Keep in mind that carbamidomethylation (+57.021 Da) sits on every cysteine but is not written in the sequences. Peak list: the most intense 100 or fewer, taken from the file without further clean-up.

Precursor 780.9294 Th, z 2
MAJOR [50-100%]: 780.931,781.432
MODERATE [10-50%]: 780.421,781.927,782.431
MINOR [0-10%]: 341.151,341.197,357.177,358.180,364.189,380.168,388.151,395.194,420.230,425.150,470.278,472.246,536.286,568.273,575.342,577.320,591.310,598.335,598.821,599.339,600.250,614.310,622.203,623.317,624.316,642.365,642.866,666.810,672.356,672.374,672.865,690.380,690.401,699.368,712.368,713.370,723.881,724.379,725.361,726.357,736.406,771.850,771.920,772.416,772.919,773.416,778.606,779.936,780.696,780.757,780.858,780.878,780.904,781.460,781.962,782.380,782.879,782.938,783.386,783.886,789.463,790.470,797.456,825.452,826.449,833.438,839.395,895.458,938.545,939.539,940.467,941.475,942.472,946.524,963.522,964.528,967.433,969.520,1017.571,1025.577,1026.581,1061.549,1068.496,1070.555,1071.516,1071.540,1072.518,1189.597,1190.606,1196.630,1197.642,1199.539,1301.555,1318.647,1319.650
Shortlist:
1. RVLNDNILSGNFAK: 99%
PTMs: none; Precursor mass error: +1.4 ppm; Intensity explained: 64%; Cleavages seen: 7 of 13; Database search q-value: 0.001
Annotation:
- 536.286: y5
- 623.317: y6
- 736.406: y7
- 963.522: y9
- 598.335: b5
- 712.368: b6
- 825.452: b7
- 938.545: b8
- 1025.577: b9
- 1196.630: b11
- 598.821: b11++
- 672.356: b12++
- 699.368: b13-NH3++
- 771.920: precursor-H2O++
- 772.416: precursor-NH3++
- 780.931: precursor++
- 599.339: b5 M+1
- 624.316: y6 M+1
- 772.919: precursor-NH3++ M+1
- 773.416: precursor-NH3++ M+2
- 781.432: precursor++ M+1
- 781.927: precursor++ M+2
- 782.431: precursor++ M+3
- 826.449: b7 M+1
- 964.528: y9 M+1
- 1197.642: b11 M+1

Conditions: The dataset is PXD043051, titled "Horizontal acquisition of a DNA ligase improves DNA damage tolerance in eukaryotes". Organism: Adineta vaga. Sample details: material: whole animal soluble protein extract. Digestion: trypsin. Source instrument: timsTOF Pro.